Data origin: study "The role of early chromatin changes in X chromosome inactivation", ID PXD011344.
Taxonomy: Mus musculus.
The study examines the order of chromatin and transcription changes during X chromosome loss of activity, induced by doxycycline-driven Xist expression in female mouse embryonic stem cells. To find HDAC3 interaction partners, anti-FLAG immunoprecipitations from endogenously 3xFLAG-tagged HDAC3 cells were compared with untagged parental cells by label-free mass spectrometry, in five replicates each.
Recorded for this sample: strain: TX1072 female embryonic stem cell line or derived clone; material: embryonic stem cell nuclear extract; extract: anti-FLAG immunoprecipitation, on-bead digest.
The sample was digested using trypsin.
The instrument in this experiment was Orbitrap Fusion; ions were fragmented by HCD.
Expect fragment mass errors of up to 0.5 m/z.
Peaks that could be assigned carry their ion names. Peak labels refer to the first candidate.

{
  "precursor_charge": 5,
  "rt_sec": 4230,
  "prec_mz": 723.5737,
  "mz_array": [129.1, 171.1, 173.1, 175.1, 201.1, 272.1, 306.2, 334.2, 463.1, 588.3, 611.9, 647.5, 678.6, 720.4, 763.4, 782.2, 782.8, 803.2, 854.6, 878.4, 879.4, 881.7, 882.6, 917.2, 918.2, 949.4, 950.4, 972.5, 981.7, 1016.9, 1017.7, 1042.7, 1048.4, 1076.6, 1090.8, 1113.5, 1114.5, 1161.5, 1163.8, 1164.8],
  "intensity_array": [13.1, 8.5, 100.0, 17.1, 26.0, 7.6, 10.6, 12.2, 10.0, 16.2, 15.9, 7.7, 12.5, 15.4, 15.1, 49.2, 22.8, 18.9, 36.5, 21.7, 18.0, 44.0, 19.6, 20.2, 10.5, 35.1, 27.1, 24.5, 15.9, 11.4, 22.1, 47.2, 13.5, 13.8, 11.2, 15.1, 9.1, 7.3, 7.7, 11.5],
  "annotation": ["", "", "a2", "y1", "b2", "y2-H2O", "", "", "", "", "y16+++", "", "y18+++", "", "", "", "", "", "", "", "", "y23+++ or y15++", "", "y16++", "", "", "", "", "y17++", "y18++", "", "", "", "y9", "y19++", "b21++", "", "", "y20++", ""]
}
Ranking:
  SITSTPLSGKESVFFAEAPFKAEISSIQENKDR, very likely, 90%
Calculated mass: 3612.8312 Da | Bonds covered: 9 of 32 | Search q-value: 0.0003 | From protein: Ankycorbin (Rai14, Q9EP71) | Protein positions: 293-325 | Measured neutral mass: 3612.832 Da